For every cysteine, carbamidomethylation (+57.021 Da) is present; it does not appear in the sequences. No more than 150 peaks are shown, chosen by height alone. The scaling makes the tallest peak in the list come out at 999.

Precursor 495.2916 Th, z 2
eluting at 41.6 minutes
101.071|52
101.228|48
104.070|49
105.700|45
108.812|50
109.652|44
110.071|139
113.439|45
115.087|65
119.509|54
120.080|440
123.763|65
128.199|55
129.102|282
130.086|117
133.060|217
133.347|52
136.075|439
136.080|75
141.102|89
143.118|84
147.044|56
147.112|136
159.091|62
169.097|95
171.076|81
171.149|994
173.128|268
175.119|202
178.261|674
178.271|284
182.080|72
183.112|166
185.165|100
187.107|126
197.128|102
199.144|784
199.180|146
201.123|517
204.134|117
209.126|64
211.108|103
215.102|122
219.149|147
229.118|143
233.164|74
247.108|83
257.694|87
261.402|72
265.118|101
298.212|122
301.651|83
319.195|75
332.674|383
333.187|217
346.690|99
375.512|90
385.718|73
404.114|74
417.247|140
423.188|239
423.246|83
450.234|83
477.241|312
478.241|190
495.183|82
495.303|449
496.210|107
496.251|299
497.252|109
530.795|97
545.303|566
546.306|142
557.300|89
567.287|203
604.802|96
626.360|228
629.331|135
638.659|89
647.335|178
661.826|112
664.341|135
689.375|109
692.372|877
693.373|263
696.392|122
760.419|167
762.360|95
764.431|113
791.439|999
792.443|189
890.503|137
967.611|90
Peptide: VVVFGAGGVGK, almost certain, 99%
Calculated mass: 988.5706 Da
Precursor mass error: -1.9 ppm
Matched intensity: 39%
Backbone bonds with an ion: 7 of 10
Protein match: DIRAS family GTPase 1 (DIRAS1, A0A0A0MWM7)
Measured neutral mass: 988.569 Da
What each peak is: 147.112: y1 | 204.134: y2 | 417.247: y5 | 209.126: y5(2+) | 545.303: y7 | 692.372: y8 | 346.690: y8(2+) | 791.439: y9 | 890.503: y10 | 199.144: b2 | 298.212: b3 | 129.102: y1-H2O | 130.086: y1-NH3 | 187.107: y2-NH3 | 171.149: a2 | 120.080: imm F | 546.306: y7+i | 693.373: y8+i | 792.443: y9+i

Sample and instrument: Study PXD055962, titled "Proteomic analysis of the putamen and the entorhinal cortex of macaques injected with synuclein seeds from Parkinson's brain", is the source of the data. Sample conditions: organism: Papio (baboon). Protease for the digest: trypsin. Fragment spectra were generated by HCD and measured on Orbitrap Fusion Lumos.